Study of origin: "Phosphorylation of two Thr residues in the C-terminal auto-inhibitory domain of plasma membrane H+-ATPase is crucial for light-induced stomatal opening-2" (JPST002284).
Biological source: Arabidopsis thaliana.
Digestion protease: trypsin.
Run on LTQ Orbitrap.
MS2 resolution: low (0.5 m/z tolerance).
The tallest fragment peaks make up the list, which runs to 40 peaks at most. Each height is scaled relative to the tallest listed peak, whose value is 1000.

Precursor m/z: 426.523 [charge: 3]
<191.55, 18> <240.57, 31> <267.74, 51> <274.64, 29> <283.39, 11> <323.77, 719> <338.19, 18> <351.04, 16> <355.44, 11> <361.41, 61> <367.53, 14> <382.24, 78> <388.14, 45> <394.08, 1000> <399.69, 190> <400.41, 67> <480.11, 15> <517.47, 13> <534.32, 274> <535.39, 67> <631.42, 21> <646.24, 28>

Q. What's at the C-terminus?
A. The residue is arginine (R).

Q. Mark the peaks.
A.
- 534.32: y4
- 267.74: y4^2
- 399.69: y6^2
- 382.24: b3-H3PO4
- 646.24: b5-H3PO4
- 323.77: b5-H3PO4^2
- 394.08: prec-H3PO4^3
- 535.39: y4+i

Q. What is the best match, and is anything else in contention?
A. RRS[+79.9663]PS[+79.9663]PVYR (confidence 99%)

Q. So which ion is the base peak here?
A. The peak at m/z 394.08 is the ion prec-H3PO4^3, which here means the whole peptide after loss of phosphoric acid.

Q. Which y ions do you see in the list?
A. y4 and y6.

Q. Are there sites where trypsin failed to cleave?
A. Yes: after R1 and R2 (2 in all).

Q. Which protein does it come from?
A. Serine/arginine-rich splicing factor RS31A (RS31A, Q9ZPX8), residues 181 to 189; number of other genes with the same peptide: 3.